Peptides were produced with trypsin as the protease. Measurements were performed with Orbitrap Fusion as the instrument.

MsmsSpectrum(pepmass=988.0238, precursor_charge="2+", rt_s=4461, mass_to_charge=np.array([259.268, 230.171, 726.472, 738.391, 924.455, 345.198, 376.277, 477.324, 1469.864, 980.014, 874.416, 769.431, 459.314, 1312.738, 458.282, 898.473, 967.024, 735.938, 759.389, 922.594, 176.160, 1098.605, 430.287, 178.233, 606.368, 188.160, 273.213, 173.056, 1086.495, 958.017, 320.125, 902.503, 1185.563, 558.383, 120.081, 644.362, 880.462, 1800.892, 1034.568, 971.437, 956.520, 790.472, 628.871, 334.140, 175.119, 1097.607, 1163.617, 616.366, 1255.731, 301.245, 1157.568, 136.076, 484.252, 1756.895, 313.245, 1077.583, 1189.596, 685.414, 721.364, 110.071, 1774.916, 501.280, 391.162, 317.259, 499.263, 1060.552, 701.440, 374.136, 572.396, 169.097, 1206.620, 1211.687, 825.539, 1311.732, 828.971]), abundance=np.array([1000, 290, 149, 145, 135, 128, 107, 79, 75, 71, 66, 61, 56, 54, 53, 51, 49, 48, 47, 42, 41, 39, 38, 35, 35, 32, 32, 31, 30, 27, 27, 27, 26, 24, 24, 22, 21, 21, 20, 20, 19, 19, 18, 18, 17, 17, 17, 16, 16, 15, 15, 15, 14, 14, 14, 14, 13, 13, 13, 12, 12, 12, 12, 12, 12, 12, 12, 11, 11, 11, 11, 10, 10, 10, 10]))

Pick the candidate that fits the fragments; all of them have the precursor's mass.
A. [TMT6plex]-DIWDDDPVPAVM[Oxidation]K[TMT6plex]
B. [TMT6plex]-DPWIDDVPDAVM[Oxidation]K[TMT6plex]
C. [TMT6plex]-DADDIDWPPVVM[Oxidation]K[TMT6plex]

The answer is A, [TMT6plex]-DIWDDDPVPAVM[Oxidation]K[TMT6plex]. The number of matched b and y ions is 9 for A, 2 for B and 4 for C.

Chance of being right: 0.90
Matched peaks:
* 376.277 = y1
* 790.472 = y5
* 345.198 = b1
* 458.282 = b2
* 644.362 = b3
* 759.389 = b4
* 874.416 = b5
* 1086.495 = b7
* 1185.563 = b8
* 459.314 = y2-CH4SO
* 558.383 = y3-CH4SO
* 726.472 = y5-CH4SO
* 825.539 = y6-CH4SO
* 922.594 = y7-CH4SO
* 971.437 = b6-H2O
* 430.287 = a2
* 616.366 = a3
* 1157.568 = a8
* 230.171 = tag ion